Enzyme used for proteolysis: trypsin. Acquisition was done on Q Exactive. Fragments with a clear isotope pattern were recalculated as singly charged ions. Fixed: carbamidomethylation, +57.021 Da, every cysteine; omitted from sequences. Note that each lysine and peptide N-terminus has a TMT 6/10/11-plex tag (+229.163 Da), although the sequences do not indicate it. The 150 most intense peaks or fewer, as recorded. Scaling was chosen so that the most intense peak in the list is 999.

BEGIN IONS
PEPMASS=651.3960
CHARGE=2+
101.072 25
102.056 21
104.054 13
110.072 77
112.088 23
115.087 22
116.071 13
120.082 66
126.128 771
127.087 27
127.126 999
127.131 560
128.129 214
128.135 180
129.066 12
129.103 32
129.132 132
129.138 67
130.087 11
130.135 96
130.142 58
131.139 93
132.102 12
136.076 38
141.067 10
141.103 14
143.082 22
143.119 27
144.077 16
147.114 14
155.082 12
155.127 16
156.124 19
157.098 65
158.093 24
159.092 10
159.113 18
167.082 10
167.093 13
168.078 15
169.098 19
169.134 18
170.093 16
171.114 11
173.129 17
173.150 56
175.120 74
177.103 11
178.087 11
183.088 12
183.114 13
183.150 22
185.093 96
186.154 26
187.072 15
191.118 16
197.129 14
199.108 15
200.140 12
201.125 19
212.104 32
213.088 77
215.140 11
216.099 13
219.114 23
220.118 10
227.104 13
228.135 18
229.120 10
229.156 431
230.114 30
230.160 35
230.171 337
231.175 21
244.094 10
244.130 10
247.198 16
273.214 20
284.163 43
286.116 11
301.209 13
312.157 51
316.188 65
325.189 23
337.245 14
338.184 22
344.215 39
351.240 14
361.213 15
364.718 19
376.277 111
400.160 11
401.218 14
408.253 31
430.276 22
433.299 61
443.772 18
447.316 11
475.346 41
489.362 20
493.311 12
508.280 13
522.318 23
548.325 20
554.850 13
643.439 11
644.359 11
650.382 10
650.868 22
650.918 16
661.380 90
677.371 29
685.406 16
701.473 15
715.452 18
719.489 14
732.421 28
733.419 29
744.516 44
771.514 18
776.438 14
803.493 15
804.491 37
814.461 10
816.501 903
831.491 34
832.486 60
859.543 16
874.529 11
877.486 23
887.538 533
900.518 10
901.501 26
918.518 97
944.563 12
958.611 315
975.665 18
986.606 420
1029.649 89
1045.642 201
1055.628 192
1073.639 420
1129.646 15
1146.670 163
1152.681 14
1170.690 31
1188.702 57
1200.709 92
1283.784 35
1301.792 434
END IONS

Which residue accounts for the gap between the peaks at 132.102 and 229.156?
Gap of 97.054 observed, consistent with residue mass 97.053 for proline (P).

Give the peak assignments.
132.102: y1, 229.156: y2, 316.188: y3, 344.215: b1, 701.473: b2, 816.501: b3, 887.538: b4, 986.606: b5, 1073.639: b6, 1170.690: b7, 1055.628: b6-H2O, 1152.681: b7-H2O, 859.543: a4, 958.611: a5, 1045.642: a6, 1301.792: precursor, 143.119: AV-CO internal, 157.098: SP-CO internal, 167.082: SP-H2O internal, 171.114: AV internal, 185.093: SP internal, 187.072: DA internal, 284.163: VSP internal, 230.171: whole tag, 126.128: tag reporter, 127.126: tag reporter, 127.131: tag reporter, 128.129: tag reporter, 128.135: tag reporter, 129.132: tag reporter, 129.138: tag reporter, 130.135: tag reporter, 130.142: tag reporter, 131.139: tag reporter, 230.160: y2 M+1, 231.175: whole tag M+1

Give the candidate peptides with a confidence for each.
#1 NKDAVSPL (prob. 0.99)

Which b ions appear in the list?
b1, b2, b3, b4, b5, b6 and b7.

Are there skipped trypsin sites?
The number of missed sites is 1: after K2.

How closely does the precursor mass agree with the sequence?
Calculation gives m/z 651.3951, hence an error of +1.4 ppm.